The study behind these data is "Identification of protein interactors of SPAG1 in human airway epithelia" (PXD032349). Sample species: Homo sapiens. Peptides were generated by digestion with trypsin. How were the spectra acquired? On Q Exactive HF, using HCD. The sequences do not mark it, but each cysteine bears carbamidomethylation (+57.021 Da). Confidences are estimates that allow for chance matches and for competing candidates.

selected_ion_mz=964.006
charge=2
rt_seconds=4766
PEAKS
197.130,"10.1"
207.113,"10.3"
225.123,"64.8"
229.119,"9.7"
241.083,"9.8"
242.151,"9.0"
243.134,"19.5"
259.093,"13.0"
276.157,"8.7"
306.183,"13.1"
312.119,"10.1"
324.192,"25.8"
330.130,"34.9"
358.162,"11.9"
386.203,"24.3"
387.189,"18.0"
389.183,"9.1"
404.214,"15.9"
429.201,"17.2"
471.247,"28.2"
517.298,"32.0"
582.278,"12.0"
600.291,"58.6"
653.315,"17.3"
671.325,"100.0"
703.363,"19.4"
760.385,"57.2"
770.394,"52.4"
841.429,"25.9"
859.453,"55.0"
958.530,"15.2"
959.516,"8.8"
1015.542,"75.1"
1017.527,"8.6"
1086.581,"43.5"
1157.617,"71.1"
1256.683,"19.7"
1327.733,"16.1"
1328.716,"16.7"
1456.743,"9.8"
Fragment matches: 225.123 b2-H2O | 229.119 internal VE | 241.083 internal EE-H2O | 242.151 internal IQ | 243.134 b2 | 259.093 internal EE | 276.157 y2 | 312.119 internal EEA-H2O | 324.192 b3-H2O | 330.130 internal EEA | 358.162 internal VEE | 386.203 y3-H2O | 387.189 y3-NH3 | 404.214 y3 | 429.201 internal VEEA | 471.247 b4 | 517.298 y4 | 582.278 b5-H2O | 600.291 b5 | 653.315 b6-H2O | 671.325 b6 | 703.363 y6 | 760.385 y7 | 770.394 b7 | 841.429 b8 | 859.453 y8 | 958.530 y9 | 1015.542 y10 | 1086.581 y11 | 1157.617 y12 | 1256.683 y13 | 1327.733 y14
Top hit: [+42.0106]-LSVEEAVAAGVVGGEIQEK - good
Modified residues: acetylation on the N-terminus; Theoretical neutral mass: 1925.9946 Da; Share of listed intensity explained: 92%; From protein: Epiplakin (EPPK1, P58107); Taxon: Homo sapiens; Precursor neutral mass: 1925.997 Da; Order not fixed by the main ion series: L1-S2, V3-E4, G14-E15, E18-K19